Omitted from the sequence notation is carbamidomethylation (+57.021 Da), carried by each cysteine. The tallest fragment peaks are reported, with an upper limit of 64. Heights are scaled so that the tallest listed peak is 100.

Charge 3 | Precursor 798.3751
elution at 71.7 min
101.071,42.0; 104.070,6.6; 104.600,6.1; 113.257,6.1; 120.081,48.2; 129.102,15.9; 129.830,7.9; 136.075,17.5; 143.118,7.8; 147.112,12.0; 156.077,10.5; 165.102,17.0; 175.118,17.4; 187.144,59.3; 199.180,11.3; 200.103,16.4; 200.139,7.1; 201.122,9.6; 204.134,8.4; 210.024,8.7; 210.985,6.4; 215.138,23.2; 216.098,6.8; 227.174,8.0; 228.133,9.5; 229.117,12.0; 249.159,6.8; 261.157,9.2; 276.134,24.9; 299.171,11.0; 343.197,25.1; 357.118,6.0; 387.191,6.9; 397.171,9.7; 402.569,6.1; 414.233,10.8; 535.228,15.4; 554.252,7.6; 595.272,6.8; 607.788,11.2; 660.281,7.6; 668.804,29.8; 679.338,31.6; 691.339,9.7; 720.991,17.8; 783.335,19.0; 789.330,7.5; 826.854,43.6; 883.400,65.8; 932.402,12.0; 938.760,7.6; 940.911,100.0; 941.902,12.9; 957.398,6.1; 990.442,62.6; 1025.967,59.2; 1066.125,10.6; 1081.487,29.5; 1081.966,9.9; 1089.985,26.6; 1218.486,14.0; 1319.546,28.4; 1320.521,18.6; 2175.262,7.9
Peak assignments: {"imm(Q)": 101.071, "imm(F)": 120.081, "y1": 175.118, "a2": 187.144, "internal-QA": 200.103, "internal-LS": 201.122, "b2": 215.138, "internal-DL": 229.117, "internal-QAV": 299.171, "b3": 343.197, "b4": 414.233, "y4": 535.228, "y9^2": 554.252, "y11^2": 668.804, "y13^2": 783.335, "y14^2": 826.854, "y15^2": 883.400, "y16-17^2": 932.402, "y16^2": 940.911, "y17^2": 990.442, "y18^2": 1025.967, "y19-17^2": 1081.487, "y19^2": 1089.985}
Call: TLQAVDLSNDQTPFRGDECAR, probability 0.99
Modifications: only the fixed ones | Chemical formula: C98H157N31O37S | Calculated mass: 2392.1077 Da | Explained intensity: 62% | Bonds covered: 11 of 20 | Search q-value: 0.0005 | Order not fixed by the main ion series: T1-L2, N9-D10, Q11-T12, P13-D17, E18-A20

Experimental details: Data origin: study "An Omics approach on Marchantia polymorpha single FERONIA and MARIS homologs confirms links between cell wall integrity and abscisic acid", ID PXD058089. The sample was prepared from Marchantia polymorpha. Conditions of this sample: run type: fraction series; material: thallus with rhizoids; pooled conditions: Tak-1, Tak-2, Mpfer-1, Mpmri-1; extract: strong cation exchange fractionation; fraction: SCX fraction 6. Proteins were subjected to digestion with trypsin. Acquisition: HCD on Q Exactive Plus.